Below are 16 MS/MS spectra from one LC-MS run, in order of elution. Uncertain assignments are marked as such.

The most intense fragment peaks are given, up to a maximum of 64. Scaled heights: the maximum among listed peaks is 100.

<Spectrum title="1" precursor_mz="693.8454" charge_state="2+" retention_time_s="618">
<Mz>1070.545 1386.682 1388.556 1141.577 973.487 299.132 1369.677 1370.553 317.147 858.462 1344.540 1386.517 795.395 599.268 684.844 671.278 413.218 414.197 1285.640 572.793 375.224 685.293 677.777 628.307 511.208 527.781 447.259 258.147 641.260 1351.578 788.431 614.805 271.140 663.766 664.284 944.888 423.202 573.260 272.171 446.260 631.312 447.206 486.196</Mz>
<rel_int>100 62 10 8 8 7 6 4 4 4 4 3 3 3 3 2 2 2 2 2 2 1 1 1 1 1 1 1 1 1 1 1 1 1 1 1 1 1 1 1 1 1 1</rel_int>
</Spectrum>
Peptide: TGSAPN[Deamidated]ANNIAVEK (0.80); TGSAPNAN[Deamidated]NIAVEK (0.10); TGSAPNANN[Deamidated]IAVEK (0.10)
Localization is not certain.
Assignments, taking the likeliest candidate:
375.22  y_3
446.26  y_4
858.46  y_8
973.49  y_9
1070.55  y_10
1141.58  y_11
614.81  y_12++
1285.64  y_13
317.15  b_4
414.20  b_5
258.15  y_2-H2O
299.13  b_4-H2O
511.21  b_6-H2O
684.84  prec-H2O++
1386.68  prec

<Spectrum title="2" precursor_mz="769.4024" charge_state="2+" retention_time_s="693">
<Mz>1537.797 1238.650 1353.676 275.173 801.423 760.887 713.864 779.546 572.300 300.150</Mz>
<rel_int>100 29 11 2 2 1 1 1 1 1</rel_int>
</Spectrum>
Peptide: LADPSYTRPVYGAK (0.60)
Assignments:
275.17  y_3
1238.65  y_11
1353.68  y_12
300.15  b_3
760.89  prec-NH3++
1537.80  prec

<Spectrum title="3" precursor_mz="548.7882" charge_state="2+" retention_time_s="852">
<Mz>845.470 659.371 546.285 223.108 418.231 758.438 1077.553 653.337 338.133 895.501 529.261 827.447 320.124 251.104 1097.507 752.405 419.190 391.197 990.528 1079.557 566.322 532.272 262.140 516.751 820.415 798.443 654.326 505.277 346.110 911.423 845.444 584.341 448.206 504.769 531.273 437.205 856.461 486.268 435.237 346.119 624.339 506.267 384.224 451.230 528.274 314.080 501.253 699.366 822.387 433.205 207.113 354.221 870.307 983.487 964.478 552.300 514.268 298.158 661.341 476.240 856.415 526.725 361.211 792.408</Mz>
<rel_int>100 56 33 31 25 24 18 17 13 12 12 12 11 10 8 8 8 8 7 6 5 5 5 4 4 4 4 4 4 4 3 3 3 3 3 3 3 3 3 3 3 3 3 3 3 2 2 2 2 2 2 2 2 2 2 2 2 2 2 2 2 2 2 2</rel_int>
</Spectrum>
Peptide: SYSVLQGVDK isolated at M+1 (0.99)
Calculated monoisotopic mass: 1094.5608 Da | Cleavages seen: 8 of 9
Assignments:
262.14  y_2
361.21  y_3
418.23  y_4
546.29  y_5
659.37  y_6
758.44  y_7
845.47  y_8
504.77  y_9++
251.10  b_2
338.13  b_3
437.21  b_4
528.27  y_5-H2O
529.26  y_5-NH3
827.45  y_8-H2O
990.53  y_9-H2O
320.12  b_3-H2O
419.19  b_4-H2O
532.27  b_5-H2O
223.11  a_2

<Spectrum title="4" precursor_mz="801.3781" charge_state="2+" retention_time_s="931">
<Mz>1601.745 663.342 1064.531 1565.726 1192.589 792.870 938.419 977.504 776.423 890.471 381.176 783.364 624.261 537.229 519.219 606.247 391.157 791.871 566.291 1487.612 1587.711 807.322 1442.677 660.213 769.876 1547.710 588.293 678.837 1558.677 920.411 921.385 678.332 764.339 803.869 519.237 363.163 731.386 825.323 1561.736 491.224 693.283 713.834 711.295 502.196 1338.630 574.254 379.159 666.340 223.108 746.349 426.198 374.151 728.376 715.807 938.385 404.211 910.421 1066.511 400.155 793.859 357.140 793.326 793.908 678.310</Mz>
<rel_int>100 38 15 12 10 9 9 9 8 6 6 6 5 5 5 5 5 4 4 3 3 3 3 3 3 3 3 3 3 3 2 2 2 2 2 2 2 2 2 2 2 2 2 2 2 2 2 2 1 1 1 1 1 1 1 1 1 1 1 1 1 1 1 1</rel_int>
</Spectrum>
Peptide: GTSYQSSNLPYLDR isolated at M+1 (0.90)
Calculated monoisotopic mass: 1599.7529 Da | Cleavages seen: 9 of 13
Assignments:
566.29  y_4
663.34  y_5
776.42  y_6
890.47  y_7
977.50  y_8
1064.53  y_9
1192.59  y_10
678.33  y_11++
1442.68  y_12
537.23  b_5
624.26  b_6
711.30  b_7
938.42  b_9
588.29  y_10-NH3++
1338.63  y_11-NH3
391.16  b_4-H2O
519.22  b_5-H2O
606.25  b_6-H2O
693.28  b_7-H2O
807.32  b_8-H2O
920.41  b_9-H2O
921.39  b_9-NH3
910.42  a_9
791.87  prec-H2O++
379.16  internal SYQ
678.84  y_11++ iso1

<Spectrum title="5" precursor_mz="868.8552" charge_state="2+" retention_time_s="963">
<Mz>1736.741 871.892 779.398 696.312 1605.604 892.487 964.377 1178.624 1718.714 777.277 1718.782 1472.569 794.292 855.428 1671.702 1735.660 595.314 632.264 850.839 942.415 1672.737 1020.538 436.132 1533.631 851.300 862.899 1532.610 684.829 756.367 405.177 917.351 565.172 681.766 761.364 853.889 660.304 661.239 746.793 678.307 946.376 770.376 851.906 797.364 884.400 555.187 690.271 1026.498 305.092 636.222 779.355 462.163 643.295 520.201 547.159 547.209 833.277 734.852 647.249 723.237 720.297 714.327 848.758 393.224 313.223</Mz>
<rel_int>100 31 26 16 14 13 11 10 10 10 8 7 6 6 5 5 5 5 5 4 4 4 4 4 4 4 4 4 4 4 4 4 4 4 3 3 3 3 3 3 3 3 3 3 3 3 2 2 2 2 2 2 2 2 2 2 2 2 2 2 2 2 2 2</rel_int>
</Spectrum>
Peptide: FGEADGMSPADGTGS[Dehydrated]QDL (0.15); FGEADGMSPADGT[Dehydrated]GSQDL (0.10); FGEADGMSPAD[Dehydrated]GTGSQDL (0.05)
Localization is not certain.
Assignments, taking the likeliest candidate:
942.42  y_10
1532.61  y_16
405.18  b_4
520.20  b_5
1605.60  b_17
777.28  b_8-H2O
1472.57  b_16-H2O

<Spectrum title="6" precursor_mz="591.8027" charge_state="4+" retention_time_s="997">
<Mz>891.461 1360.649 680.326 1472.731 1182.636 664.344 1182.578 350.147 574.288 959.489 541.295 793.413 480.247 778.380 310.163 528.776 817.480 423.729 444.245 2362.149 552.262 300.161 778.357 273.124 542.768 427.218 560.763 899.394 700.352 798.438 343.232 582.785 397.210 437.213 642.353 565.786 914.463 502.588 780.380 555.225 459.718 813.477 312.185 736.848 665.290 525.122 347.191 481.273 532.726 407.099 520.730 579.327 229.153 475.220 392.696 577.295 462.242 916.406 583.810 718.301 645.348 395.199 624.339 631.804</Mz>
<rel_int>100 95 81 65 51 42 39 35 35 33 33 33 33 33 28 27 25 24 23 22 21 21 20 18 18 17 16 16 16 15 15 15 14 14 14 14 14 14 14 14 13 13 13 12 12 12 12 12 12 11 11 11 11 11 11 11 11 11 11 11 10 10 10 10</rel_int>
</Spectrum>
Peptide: GEHLNLNILPDHPAAETPPAEK isolated at M+1 (0.99)
Calculated monoisotopic mass: 2362.1917 Da | Cleavages seen: 11 of 21
Assignments:
347.19  y_3
444.25  y_4
541.30  y_5
574.29  y_11++
631.80  y_12++
680.33  y_13++
1472.73  y_14
793.41  y_15++
577.30  y_21++++
437.21  b_4
664.34  b_6
778.38  b_7
891.46  b_8
427.22  y_4-NH3
624.34  y_6-H2O
350.15  internal PDH

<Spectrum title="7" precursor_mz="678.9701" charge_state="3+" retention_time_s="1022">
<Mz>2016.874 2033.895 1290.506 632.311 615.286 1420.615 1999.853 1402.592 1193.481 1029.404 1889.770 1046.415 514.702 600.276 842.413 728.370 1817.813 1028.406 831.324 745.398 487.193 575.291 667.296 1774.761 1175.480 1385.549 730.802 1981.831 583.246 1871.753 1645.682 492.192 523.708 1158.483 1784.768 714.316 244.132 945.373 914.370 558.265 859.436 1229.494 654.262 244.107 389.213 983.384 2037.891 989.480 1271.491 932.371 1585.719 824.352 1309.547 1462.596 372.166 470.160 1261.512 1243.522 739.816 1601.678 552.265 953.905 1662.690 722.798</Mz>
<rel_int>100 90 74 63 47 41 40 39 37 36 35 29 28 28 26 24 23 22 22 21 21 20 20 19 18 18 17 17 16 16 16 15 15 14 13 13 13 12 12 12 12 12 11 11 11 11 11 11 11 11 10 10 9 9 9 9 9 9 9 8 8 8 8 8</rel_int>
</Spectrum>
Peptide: DTSFHNETNFN[Ammonia-loss]LGWQNK (0.70)
Assignments:
389.21  y_3
575.29  y_4
632.31  y_5
745.40  y_6
842.41  y_7
989.48  y_8
552.27  y_9++
831.32  b_7
932.37  b_8
1046.42  b_9
523.71  b_9++
1193.48  b_10
1290.51  b_11
730.80  b_13++
558.27  y_4-NH3
615.29  y_5-NH3
728.37  y_6-NH3
1028.41  b_9-H2O
514.70  b_9-H2O++
1175.48  b_10-H2O
1871.75  b_16-NH3
244.11  internal GW
372.17  internal SFH

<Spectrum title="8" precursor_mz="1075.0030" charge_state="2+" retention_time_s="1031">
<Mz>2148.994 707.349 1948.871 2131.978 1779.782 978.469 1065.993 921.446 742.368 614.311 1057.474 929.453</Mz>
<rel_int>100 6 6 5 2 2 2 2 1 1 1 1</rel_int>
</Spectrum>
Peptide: ISGLAGDQWNEGDVSC[Carbamidomethyl]SVVR (0.90)
Calculated monoisotopic mass: 2147.9906 Da | Cleavages seen: 6 of 19
Assignments:
707.35  y_6
921.45  y_8
978.47  y_9
1948.87  y_18
614.31  b_7
742.37  b_8
1065.99  prec-H2O++
2148.99  prec

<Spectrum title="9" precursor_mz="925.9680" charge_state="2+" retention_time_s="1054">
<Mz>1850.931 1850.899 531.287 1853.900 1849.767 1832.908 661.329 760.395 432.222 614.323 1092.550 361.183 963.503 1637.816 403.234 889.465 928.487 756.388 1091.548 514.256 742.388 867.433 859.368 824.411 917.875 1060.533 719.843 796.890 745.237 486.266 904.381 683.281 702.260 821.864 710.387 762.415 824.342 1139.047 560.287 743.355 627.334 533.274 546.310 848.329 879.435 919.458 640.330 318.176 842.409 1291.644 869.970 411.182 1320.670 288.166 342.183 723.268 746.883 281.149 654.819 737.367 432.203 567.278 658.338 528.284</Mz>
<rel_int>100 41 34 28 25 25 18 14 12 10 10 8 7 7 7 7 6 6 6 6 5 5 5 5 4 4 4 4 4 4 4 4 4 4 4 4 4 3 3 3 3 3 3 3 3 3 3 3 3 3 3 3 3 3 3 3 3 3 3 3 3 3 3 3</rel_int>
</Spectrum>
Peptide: VNFAVTQQEW[Trp->Kynurenin]IQQAGK (0.85)
Calculated monoisotopic mass: 1849.9323 Da | Cleavages seen: 8 of 15
Assignments:
403.23  y_4
963.50  y_8
1091.55  y_9
1637.82  y_14
361.18  b_3
432.22  b_4
531.29  b_5
760.40  b_7
1320.67  b_11
627.33  y_6-NH3
737.37  y_13-NH3++
867.43  y_15-H2O++
514.26  b_5-NH3
614.32  b_6-H2O
742.39  b_7-H2O
1850.93  prec

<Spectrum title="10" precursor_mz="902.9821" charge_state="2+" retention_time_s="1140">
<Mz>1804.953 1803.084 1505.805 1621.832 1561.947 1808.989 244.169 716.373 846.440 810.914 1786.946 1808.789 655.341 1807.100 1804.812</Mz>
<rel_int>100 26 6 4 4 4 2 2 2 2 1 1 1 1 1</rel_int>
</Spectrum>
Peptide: LAN[Deamidated]GLTYFIRPNAEPK (0.90)
Calculated monoisotopic mass: 1803.9519 Da | Cleavages seen: 5 of 15
Assignments:
244.17  y_2
655.34  y_6
1505.81  y_13
810.91  y_14++
846.44  y_15++
1804.95  prec

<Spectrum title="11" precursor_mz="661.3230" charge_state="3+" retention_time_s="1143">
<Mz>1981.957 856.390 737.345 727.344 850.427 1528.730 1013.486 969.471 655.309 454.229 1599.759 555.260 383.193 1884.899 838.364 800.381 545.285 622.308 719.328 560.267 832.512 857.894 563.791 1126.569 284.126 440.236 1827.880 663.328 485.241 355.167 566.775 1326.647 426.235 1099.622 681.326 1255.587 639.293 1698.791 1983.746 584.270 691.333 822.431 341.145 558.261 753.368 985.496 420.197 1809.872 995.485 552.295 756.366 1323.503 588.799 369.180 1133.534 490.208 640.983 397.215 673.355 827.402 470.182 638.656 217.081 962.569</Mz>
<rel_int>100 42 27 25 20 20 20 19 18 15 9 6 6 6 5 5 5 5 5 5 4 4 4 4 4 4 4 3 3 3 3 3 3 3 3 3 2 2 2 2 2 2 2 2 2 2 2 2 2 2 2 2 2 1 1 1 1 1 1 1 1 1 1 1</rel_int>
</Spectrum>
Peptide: PGLDAPADLYLEATDQHR (0.99)
Calculated monoisotopic mass: 1980.9541 Da | Cleavages seen: 14 of 17
Assignments:
440.24  y_3
555.26  y_4
727.34  y_6
856.39  y_7
969.47  y_8
485.24  y_8++
566.78  y_9++
1528.73  y_13
1599.76  y_14
800.38  y_14++
857.89  y_15++
1827.88  y_16
1884.90  y_17
383.19  b_4
454.23  b_5
622.31  b_7
737.35  b_8
850.43  b_9
1013.49  b_10
1126.57  b_11
1326.65  b_13
639.29  y_5-NH3
355.17  y_6-H2O++
838.36  y_7-H2O
558.26  y_9-NH3++
756.37  y_13-NH3++
1809.87  y_16-H2O
719.33  b_8-H2O
995.49  b_10-H2O
426.24  a_5
822.43  a_9
985.50  a_10
655.31  prec-H2O+++
1981.96  prec
217.08  internal TD
560.27  internal PADLY
673.36  internal PADLYL

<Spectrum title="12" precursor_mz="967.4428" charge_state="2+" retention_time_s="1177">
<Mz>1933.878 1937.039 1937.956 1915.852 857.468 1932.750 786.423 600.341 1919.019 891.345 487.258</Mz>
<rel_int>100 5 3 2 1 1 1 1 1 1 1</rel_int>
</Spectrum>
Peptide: STDSEFSHWAWINTPR (0.90)
Calculated monoisotopic mass: 1932.8755 Da | Cleavages seen: 5 of 15
Assignments:
487.26  y_4
600.34  y_5
786.42  y_6
857.47  y_7
891.35  b_8
1933.88  prec

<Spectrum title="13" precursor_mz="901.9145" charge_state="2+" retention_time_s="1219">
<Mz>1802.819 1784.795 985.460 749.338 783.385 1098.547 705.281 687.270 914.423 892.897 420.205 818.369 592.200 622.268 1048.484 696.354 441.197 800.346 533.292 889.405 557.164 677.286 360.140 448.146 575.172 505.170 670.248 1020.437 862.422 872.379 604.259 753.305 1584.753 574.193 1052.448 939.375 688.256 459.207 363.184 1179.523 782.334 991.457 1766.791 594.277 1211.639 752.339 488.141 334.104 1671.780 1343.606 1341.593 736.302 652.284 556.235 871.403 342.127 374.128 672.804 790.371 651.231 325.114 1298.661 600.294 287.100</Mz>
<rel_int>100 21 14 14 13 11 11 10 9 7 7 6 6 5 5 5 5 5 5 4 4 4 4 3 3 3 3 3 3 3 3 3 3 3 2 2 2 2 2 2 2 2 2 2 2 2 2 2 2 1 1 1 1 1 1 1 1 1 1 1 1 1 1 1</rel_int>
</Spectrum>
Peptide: MSDNGSILAMSYLGSEK (0.99)
Calculated monoisotopic mass: 1801.8226 Da | Cleavages seen: 14 of 16
Assignments:
363.18  y_3
420.21  y_4
533.29  y_5
696.35  y_6
783.39  y_7
914.42  y_8
985.46  y_9
1098.55  y_10
1211.64  y_11
1298.66  y_12
1584.75  y_15
1671.78  y_16
334.10  b_3
448.15  b_4
505.17  b_5
592.20  b_6
705.28  b_7
818.37  b_8
889.41  b_9
1020.44  b_10
488.14  b_5-NH3
574.19  b_6-H2O
575.17  b_6-NH3
687.27  b_7-H2O
688.26  b_7-NH3
800.35  b_8-H2O
871.40  b_9-H2O
872.38  b_9-NH3
677.29  a_7
790.37  a_8
1802.82  prec
374.13  internal SDNG

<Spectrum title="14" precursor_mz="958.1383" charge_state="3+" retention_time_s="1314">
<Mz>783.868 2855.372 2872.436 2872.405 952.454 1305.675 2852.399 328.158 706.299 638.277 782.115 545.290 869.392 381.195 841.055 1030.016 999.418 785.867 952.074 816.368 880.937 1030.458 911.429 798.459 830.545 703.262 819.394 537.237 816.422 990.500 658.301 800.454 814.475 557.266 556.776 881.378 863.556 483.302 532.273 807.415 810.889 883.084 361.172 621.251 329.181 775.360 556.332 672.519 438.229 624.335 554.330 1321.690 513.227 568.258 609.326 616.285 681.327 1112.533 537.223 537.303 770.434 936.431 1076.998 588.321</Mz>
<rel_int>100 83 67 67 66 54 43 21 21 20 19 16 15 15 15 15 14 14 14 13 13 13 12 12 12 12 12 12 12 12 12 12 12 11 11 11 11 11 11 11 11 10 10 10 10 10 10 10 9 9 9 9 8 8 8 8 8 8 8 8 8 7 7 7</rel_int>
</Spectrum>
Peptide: LLNNVFLSTTMAPGTAEGTTTITQDM[Oxidation]K isolated at M+1 (0.60)
Assignments:
537.24  y_4
638.28  y_5
783.87  y_15++
819.39  y_16++
554.33  b_5
814.48  b_7
1305.68  b_12
621.25  y_5-NH3
936.43  y_8-NH3
775.36  y_15-NH3++
810.89  y_16-NH3++
1077.00  y_21-H2O++
438.23  b_4-NH3
537.30  b_5-NH3
361.17  internal GTTT
513.23  internal PGTAEG

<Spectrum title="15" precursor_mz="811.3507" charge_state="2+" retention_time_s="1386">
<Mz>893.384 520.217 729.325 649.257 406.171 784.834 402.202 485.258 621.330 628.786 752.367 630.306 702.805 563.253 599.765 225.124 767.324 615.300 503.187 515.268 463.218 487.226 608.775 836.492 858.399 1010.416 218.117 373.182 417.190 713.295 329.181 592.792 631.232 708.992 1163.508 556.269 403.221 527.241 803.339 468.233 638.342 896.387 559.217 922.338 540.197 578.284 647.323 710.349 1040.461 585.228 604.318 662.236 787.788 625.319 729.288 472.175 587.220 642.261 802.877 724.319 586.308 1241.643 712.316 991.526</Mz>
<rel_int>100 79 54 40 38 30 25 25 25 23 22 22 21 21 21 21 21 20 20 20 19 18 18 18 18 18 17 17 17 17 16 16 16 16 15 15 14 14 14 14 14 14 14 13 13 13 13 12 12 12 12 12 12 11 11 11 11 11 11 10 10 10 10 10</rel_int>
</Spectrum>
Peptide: EIELEDPFENMGAQ (0.65)
Assignments:
218.12  y_2
406.17  y_4
520.22  y_5
649.26  y_6
893.38  y_8
485.26  b_4
729.33  b_6
503.19  y_5-NH3
225.12  b_2-H2O

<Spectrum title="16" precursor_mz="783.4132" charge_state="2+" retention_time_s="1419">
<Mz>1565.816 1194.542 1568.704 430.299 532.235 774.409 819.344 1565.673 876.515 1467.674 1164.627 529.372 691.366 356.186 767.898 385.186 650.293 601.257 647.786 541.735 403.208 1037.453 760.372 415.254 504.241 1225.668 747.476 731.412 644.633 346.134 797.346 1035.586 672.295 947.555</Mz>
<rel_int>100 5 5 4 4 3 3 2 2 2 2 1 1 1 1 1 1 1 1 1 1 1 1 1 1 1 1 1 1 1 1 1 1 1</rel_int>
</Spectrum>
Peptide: PASFESAEAFVGILK (0.90)
Calculated monoisotopic mass: 1564.8137 Da | Cleavages seen: 6 of 14
Assignments:
430.30  y_4
529.37  y_5
747.48  y_7
876.52  y_8
947.56  y_9
532.24  b_5
819.34  b_8
1037.45  b_10
385.19  b_4-H2O
601.26  b_6-H2O
672.30  b_7-H2O
504.24  a_5
774.41  prec-H2O++
1565.82  prec

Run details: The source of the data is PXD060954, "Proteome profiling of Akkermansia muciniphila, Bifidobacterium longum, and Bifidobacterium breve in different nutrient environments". The sample was prepared from Akkermansia muciniphila ATCC BAA-835. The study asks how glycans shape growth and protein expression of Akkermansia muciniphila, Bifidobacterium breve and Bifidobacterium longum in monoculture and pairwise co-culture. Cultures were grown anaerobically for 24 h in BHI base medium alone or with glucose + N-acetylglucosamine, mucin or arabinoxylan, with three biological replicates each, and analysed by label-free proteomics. Cleaved with trypsin. The instrument in this experiment was timsTOF Pro.